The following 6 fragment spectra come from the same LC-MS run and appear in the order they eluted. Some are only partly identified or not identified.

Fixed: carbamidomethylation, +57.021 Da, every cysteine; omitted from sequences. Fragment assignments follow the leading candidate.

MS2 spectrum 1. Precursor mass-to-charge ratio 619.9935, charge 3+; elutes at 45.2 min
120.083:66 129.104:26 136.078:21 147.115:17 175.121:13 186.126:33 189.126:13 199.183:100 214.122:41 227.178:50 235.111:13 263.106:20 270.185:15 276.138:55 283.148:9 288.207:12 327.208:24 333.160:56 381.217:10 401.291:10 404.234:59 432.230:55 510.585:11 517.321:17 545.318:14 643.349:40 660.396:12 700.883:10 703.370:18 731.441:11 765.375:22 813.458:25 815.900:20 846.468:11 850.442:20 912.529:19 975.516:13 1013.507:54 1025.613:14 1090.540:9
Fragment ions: no ion series assigned
Best candidate: unidentified

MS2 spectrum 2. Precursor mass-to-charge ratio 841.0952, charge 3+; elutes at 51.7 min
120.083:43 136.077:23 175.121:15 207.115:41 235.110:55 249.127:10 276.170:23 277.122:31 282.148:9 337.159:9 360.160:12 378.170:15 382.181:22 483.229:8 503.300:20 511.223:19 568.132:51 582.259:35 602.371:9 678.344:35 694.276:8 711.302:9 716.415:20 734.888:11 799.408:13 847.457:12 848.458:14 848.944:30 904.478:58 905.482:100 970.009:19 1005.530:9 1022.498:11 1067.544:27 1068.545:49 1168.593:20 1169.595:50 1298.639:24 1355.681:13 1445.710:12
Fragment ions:
175.12,y1
276.17,y2
503.30,y4
602.37,y5
716.42,y6
847.46,y7
904.48,y8
1067.54,y9
1168.59,y10
136.08,imm(Y)
848.46,y7 iso1
905.48,y8 iso1
1068.55,y9 iso1
1169.60,y10 iso1
Best candidate: TGADLLVRAYYETYGMNVNITR isolated at M+1
Reliability: probable, 90%
Residues whose order the peaks leave open: T1-E12, N19-I20

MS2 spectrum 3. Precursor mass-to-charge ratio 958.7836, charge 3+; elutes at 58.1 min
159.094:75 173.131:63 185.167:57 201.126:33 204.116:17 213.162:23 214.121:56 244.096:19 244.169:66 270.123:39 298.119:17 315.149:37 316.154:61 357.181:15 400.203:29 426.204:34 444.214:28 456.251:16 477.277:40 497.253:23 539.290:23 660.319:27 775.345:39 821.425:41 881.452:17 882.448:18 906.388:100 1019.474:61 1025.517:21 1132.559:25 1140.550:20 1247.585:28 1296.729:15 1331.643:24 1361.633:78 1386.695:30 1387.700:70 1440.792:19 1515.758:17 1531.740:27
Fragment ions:
821.43,y7
1025.52,y9
1140.55,y10
213.16,b2
185.17,a2
Best candidate: VLDDYDQLQHDFSSAN(deam)GFGFEAEIR
Reliability: uncertain, 50%
Alternative assignments: VLDDYDQLQHDFSSANGFGFEAEIR isolated at M+1 - outside chance, 10%; anything else - uncertain, 40%

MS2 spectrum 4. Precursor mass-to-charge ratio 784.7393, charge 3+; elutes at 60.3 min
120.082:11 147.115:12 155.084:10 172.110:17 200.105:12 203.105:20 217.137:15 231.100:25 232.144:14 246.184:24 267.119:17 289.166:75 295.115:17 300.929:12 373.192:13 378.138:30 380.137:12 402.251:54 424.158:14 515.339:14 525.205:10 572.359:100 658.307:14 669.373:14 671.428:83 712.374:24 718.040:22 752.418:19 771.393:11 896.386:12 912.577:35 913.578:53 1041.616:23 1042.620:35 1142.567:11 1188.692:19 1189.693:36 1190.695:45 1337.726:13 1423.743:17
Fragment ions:
147.12,y1
246.18,y2
658.31,y5
771.39,y6
1142.57,y9
1423.74,y12
712.37,y12²⁺
718.04,y18³⁺
200.11,b2
172.11,a2
120.08,imm(F)
Best candidate: QAPFQDQLPAIEEIIHCDVK isolated at M+1
Reliability: probable, 90%
Residues whose order the peaks leave open: Q1-A2, P3-L8, P9-I11, E12-I14, H16-D18

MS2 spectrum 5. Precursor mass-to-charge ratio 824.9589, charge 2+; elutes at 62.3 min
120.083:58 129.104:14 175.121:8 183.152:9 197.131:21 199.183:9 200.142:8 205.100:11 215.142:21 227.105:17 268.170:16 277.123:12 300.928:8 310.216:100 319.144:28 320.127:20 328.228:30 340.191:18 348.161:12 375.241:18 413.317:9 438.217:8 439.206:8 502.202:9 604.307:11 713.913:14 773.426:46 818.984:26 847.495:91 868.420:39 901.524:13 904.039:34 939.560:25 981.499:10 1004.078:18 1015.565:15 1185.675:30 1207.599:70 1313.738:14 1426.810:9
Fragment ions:
868.42,y7
981.50,y8
1207.60,y10
604.31,y10²⁺
215.14,b2
328.23,b3
129.10,y1-H2O
197.13,b2-H2O
310.22,b3-H2O
268.17,int(LPG)
340.19,int(LPE)
Best candidate: LTLLPELPGCYIMK isolated at M+1
Reliability: probable, 90%
Residues whose order the peaks leave open: L1-T2, P5-E6, P8-K14

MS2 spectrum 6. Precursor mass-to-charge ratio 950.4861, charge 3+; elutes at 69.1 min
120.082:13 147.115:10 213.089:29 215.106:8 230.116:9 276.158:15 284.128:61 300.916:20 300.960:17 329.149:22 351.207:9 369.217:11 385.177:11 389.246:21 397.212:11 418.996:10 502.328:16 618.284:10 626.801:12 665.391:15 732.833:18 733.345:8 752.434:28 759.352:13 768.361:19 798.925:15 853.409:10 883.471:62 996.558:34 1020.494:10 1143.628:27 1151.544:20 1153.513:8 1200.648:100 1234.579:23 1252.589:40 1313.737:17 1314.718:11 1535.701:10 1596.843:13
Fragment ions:
147.12,y1
276.16,y2
389.25,y3
502.33,y4
665.39,y5
752.43,y6
883.47,y7
996.56,y8
1143.63,y9
1200.65,y10
1313.74,y11
1596.84,y14
798.93,y14²⁺
215.11,b2
329.15,b3
1020.49,b9
1151.54,b10
1252.59,b11
626.80,b11²⁺
732.83,b13²⁺
1535.70,b14
768.36,b14²⁺
853.41,b16²⁺
1234.58,b11-H2O
618.28,b11-NH3²⁺
759.35,b14-H2O²⁺
213.09,int(PD)
284.13,int(PDA)
385.18,int(TPDA)
397.21,int(PDAI)
120.08,imm(F)
Best candidate: VDNLQANHQMTPDAIGFIMSYIIEK isolated at M+1
Reliability: secure, 99%
Residues whose order the peaks leave open: V1-D2, L4-Q9, P12-D13

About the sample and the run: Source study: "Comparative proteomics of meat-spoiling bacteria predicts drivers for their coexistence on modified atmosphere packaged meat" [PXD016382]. Sample details: material: bacterial cells; medium: meat simulation medium; time: exponential growth phase. The proteins were cleaved with trypsin. The instrument in this experiment was Q Exactive HF-X; ions were fragmented by HCD.